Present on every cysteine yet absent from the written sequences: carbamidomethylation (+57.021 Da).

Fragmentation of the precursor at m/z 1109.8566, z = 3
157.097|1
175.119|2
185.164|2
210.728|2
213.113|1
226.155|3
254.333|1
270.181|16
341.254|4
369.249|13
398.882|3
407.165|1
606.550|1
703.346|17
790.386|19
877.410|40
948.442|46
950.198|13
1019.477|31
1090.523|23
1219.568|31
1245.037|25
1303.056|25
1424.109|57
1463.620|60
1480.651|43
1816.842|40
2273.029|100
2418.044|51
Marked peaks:
  175.119 y1
  703.346 y7
  790.386 y8
  877.410 y9
  948.442 y10
  1019.477 y11
  1090.523 y12
  1219.568 y13
  1463.620 y15
  1816.842 y18
  2273.029 y22
  157.097 b2
  270.181 b3
  369.249 b4
  341.254 a4
  226.155 internal PK
Top hit: GVLVINEDAGSPTEEPKQDEEAAASSGSGAQQR - 90%
PTMs: none; Formula: C135H219N41O57; Theoretical neutral mass: 3326.5498 Da; Error: -0.6 ppm; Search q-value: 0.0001; Protein: Uncharacterized protein (CHLRE_13g607550v5, A0A2K3D1K4); Location: 301-333; Species: Chlamydomonas reinhardtii; Neutral mass: 3326.548 Da

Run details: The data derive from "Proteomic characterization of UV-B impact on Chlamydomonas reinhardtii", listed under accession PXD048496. Taxonomy: Chlamydomonas reinhardtii. Experimental condition: material: cells, membrane-enriched pellet; treatment: UV-B; time: 16 h; medium: High Salt Medium. Peptides were produced with trypsin as the protease. Note that the instrument was Q Exactive HF.